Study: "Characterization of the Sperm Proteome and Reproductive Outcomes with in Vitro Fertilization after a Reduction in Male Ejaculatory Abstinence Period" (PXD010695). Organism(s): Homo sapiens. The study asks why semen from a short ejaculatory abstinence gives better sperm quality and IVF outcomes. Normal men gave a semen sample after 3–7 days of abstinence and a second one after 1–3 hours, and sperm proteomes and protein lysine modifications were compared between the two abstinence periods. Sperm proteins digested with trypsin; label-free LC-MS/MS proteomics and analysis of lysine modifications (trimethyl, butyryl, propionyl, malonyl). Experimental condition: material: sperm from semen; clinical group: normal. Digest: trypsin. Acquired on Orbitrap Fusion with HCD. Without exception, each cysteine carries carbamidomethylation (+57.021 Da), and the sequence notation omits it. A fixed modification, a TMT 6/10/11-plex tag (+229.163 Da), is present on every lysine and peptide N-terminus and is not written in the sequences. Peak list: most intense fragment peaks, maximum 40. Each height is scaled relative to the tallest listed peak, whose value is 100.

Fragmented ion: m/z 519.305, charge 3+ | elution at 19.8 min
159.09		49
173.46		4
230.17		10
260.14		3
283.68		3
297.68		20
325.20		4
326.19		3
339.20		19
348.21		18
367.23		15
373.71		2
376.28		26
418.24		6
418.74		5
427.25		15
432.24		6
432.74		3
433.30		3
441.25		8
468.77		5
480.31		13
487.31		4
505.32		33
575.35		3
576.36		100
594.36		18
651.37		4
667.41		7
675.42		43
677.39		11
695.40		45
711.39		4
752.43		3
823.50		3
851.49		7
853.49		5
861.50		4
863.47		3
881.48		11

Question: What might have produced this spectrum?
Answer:
1. HINTWVAEK	99%

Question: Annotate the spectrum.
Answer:
159.09  immonium W
230.17  cleaved tag
297.68  b3++
339.20  b4-H2O++
348.21  b4++
367.23  b1
376.28  y1
432.24  b5-H2O++
432.74  b5-NH3++
441.25  b5++
480.31  b2
487.31  y2-H2O
505.32  y2
576.36  y3
594.36  b3
667.41  a4
675.42  y4
677.39  b4-H2O
695.40  b4
853.49  a5
861.50  y5
863.47  b5-H2O
881.48  b5

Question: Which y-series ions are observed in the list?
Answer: y1, y2, y3, y4 and y5.

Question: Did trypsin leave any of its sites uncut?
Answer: The peptide contains none.

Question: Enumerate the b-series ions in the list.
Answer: b1, b2, b3, b4 and b5.

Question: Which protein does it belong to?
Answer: Serpin B6 (SERPINB6, P35237), residues 133 to 141.